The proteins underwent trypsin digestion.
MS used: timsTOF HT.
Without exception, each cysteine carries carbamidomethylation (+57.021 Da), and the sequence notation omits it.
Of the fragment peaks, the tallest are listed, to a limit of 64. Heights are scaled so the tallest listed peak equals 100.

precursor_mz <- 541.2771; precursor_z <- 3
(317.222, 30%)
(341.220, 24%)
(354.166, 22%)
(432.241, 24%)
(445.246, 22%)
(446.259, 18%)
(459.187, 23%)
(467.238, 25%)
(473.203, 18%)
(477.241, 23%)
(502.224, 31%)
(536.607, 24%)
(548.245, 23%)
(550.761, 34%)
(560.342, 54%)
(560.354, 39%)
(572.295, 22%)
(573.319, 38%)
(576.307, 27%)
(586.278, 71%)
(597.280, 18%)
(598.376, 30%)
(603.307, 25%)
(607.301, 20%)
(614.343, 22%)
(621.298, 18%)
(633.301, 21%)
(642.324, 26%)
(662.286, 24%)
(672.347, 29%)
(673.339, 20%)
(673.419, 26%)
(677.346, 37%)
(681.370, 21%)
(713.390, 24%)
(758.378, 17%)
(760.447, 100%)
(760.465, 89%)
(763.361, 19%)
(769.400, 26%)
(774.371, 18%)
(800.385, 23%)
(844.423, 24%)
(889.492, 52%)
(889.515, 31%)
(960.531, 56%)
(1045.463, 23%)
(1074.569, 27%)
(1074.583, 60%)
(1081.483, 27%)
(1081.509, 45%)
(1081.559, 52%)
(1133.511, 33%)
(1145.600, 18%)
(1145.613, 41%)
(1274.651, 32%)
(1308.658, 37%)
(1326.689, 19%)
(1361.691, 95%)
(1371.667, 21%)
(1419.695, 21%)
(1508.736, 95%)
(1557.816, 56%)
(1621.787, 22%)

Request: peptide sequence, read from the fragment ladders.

The precursor at m/z 541.2771 with charge 3+ has a neutral mass of 1620.809 Da.

y series (read from the C-terminus; start 19.018, water plus a proton):
y 317.222: +298.204 = unidentified residues
y 432.241: +115.019 = D
y 560.342: +128.101 = K
y 673.419: +113.077 = L/I
y 760.465: +87.046 = S
y 889.492: +129.027 = E
y 960.531: +71.039 = A
y 1074.583: +114.052 = N
y 1145.613: +71.030 = A
y 1274.651: +129.038 = E
y 1361.691: +87.040 = S
y 1508.736: +147.045 = M(+15.99)
Mass difference, last y ion to MH+: 113.08 = L/I

In the b series, reading runs from the N-terminus and begins at a proton (1.007):
b 548.245: +547.238 = unidentified residues
b 662.286: +114.041 = N

Result: LM[Oxidation]SEANAESLKD[298.204], incomplete where a mass is shown. Each L may be isoleucine.

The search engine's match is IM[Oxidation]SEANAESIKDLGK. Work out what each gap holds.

Gap 298.204 -> LGK (298.200)
The peptide's calculated mass is 1620.803 Da.

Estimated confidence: 0.99
Peak annotations:
y13 1361.691
y14 1508.736
y7 760.465
y10 1074.583
y9 960.531
y5 560.342
y8 889.492
y11 1145.613
y11^2 573.319
y12 1274.651
y3 317.222
y13-H2O^2 672.347
y6 673.419
y4 432.241
b6 662.286
b4-H2O 459.187
b10-NH3 1045.463
b5 548.245
y8^2 445.246